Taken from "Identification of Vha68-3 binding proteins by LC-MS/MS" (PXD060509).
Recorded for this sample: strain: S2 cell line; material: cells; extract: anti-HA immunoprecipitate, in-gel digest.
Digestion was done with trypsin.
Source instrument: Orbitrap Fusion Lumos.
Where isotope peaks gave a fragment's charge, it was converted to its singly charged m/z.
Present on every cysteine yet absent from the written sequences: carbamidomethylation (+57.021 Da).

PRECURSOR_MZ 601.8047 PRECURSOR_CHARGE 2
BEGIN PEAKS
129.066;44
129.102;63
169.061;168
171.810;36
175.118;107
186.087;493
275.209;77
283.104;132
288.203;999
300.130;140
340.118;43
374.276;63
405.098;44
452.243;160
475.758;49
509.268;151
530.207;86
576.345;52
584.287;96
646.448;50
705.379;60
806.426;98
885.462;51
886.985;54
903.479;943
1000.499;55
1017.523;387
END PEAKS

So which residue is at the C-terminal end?
Lysine (K)

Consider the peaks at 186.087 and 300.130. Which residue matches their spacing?
The step is 114.043; asparagine (N) has residue mass 114.043 and matches it.

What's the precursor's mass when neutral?
Evaluating 2 × (m/z − 1.00728) gives 1201.595 Da.

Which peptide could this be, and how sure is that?
GQNPTESDVKK
Assignment confidence: almost certain

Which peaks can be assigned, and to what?
y8 903.479, b2 186.087, y9 1017.523, b2-NH3 169.061, y8^2 452.243, y9^2 509.268, b3 300.130, b3-NH3 283.104, y7 806.426, PTESD internal 530.207, y2 275.209, y3 374.276, y1-H2O 129.102, y6 705.379, y9-NH3 1000.499, y8-H2O 885.462

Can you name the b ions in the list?
b2 and b3.

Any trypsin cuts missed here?
Number missed: 1, directly after K10.

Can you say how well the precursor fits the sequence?
From the calculated m/z, 601.8042, an error of +0.8 ppm follows.

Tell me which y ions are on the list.
y2, y3, y6, y7, y8 and y9.